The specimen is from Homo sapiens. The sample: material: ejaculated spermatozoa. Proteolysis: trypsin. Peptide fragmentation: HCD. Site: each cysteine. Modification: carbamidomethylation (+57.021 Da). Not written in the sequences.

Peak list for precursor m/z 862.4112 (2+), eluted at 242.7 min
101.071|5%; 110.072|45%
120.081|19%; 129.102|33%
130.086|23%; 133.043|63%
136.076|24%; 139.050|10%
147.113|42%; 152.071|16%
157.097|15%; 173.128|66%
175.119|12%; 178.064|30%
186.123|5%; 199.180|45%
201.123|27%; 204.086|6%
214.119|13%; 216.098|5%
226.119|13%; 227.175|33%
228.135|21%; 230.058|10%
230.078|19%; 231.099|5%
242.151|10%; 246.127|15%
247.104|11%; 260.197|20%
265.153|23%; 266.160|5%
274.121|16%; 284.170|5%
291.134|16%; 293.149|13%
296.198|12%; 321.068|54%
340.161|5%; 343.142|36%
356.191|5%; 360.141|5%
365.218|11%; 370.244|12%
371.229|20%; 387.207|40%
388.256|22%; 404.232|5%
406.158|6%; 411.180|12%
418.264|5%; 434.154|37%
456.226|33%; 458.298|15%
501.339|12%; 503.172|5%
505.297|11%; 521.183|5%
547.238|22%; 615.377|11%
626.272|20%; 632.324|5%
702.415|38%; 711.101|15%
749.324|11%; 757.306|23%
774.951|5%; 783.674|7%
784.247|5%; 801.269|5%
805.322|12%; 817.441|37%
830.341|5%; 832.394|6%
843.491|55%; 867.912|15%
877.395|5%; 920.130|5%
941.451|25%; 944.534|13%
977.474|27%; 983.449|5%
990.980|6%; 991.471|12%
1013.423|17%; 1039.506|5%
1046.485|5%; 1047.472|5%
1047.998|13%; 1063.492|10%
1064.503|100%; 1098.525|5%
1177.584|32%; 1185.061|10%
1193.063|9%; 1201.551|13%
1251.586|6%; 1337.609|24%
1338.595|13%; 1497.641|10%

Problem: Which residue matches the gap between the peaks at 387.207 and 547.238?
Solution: The gap equals 160.031 and corresponds to cysteine (C) with carbamidomethylation, which has a residue mass of 160.031.

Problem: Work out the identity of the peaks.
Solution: 147.113 (y1); 260.197 (y2); 388.256 (y3); 501.339 (y4); 615.377 (y5); 702.415 (y6); 817.441 (y7); 977.474 (y8); 1064.503 (y9); 1177.584 (y10); 1337.609 (y11); 1497.641 (y12); 749.324 (y12++); 227.175 (b2); 387.207 (b3); 547.238 (b4); 129.102 (y1-H2O); 130.086 (y1-NH3); 370.244 (y3-H2O); 371.229 (y3-NH3); 1046.485 (y9-H2O); 1047.472 (y9-NH3); 199.180 (a2); 356.191 (int(NIQ)); 434.154 (int(LCC)); 521.183 (int(CCIS)); 101.071 (imm(Q)); 133.043 (imm(C(cam)))

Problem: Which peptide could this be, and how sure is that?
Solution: ILCCISCN[Deamidated]SNIQIK
Confidence in the match: very strong, 99%
Runners-up: none in contention

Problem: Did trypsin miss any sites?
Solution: No.

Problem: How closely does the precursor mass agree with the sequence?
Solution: With a calculated m/z of 862.4124, the error comes to -1.4 ppm.

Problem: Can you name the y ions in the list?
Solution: y1, y2, y3, y4, y5, y6, y7, y8, y9, y10, y11 and y12.

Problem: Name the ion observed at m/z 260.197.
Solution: The identity of the m/z 260.197 peak is y2: the last 2 residues (IK), charge 1+.